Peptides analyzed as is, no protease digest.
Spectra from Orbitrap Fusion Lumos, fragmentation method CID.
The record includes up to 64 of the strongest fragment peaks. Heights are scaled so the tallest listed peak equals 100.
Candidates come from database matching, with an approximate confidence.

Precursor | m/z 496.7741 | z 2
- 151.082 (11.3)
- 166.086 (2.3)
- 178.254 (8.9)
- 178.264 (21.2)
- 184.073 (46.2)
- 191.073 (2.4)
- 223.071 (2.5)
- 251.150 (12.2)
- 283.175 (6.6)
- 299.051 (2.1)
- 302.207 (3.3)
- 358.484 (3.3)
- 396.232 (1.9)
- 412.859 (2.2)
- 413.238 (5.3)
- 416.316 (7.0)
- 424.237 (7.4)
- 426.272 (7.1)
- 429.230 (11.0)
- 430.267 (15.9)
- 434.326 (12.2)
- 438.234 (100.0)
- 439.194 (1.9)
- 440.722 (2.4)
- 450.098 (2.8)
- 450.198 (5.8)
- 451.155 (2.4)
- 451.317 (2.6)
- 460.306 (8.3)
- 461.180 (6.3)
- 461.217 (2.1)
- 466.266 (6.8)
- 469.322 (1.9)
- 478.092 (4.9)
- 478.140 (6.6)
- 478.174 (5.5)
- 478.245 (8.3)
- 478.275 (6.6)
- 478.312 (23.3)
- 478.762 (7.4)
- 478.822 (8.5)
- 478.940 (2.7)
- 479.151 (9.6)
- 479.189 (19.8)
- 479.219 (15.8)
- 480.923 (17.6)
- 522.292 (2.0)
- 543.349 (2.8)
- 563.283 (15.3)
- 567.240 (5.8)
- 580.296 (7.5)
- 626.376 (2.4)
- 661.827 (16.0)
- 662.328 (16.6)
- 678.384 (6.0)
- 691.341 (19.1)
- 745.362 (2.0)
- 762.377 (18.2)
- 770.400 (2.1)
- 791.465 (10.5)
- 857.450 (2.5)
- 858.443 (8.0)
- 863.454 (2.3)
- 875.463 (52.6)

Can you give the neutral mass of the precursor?
The expression (m/z − 1.00728) × 2 evaluates to 991.534 Da.

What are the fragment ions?
875.463 (b8), 691.341 (b6), 762.377 (b7), 430.267 (y4), 563.283 (b5), 858.443 (b8-NH3), 426.272 (internal IQAI), 450.198 (b4), 413.238 (y4-NH3), 302.207 (y3), 543.349 (y5), 857.450 (b8-H2O)

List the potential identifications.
{"NTAYIQAIV": 0.99}